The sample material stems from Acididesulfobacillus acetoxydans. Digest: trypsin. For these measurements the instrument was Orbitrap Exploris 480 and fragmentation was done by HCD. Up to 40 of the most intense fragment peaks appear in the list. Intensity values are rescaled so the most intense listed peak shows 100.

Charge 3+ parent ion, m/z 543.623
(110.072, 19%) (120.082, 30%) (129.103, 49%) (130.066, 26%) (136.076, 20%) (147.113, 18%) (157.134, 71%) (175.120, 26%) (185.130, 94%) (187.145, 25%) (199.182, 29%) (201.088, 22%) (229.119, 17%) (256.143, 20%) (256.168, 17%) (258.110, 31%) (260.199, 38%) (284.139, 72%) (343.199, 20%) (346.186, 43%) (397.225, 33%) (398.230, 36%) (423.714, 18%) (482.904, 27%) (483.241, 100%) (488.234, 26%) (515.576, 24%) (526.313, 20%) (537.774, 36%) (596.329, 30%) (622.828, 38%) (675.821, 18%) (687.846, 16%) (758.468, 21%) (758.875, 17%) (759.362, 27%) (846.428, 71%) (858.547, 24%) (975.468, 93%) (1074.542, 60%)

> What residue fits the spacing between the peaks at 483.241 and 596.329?
The spacing of 113.088 matches leucine or isoleucine (L/I), whose residue mass is 113.084.

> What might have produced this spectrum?
IAAEGLVESYIHGGGR
Probability correct: 0.99

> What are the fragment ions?
  483.241 y5
  185.130 b2
  975.468 y9
  157.134 a2
  846.428 y8
  1074.542 y10
  346.186 y4
  622.828 y12++
  537.774 y10++
  258.110 int AEG
  596.329 y6
  488.234 y9++
  175.120 y1
  201.088 int AE
  136.076 Y immonium
  110.072 H immonium
  423.714 y8++
  229.119 int VE
  256.168 b3

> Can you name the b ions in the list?
b2 and b3.

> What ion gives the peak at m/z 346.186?
Ion y4 is the peak at m/z 346.186: the last 4 residues (GGGR), charge 1+.

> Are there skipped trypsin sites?
None.

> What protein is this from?
Elongation factor Ts (tsf, A0A8S0WQD7), residues 56 to 71.